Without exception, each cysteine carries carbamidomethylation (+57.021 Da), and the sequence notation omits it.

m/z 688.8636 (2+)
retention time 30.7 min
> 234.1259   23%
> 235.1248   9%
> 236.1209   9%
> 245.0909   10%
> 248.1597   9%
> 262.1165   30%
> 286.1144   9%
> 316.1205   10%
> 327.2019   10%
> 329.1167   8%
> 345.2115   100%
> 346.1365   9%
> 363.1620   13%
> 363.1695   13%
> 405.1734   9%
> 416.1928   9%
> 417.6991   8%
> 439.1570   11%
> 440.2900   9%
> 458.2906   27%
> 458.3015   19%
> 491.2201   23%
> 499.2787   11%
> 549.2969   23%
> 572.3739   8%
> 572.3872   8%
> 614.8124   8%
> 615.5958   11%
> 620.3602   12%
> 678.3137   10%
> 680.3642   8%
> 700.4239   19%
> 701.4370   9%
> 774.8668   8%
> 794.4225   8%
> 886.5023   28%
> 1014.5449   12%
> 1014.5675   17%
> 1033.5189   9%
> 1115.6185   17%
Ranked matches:
1. NFTQWELLPTK	99%
Formula: C65H97N15O18
Intensity explained: 64%
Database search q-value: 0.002
Protein match: photosystem I (psaB, D9IXI4)
Observed mass: 1375.713 Da
Order taken from the database: N1-F2, E6-L7, T10-K11
Peak labels: 248.16 = y2; 345.21 = y3; 458.30 = y4; 700.42 = y6; 886.50 = y7; 1014.57 = y8; 1115.62 = y9; 262.12 = b2; 363.17 = b3; 491.22 = b4; 327.20 = y3-H2O; 440.29 = y4-H2O; 499.28 = y8-NH3^2; 549.30 = y9-H2O^2; 245.09 = b2-NH3; 346.14 = b3-NH3; 234.13 = a2; 680.36 = prec-NH3^2; 416.19 = int. TQW

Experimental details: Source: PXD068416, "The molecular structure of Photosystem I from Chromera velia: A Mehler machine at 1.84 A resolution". Sample from Chromera velia. Experimental condition: extract: in-gel tryptic digest. Proteolysis was carried out with trypsin. Instrument used: timsTOF SCP.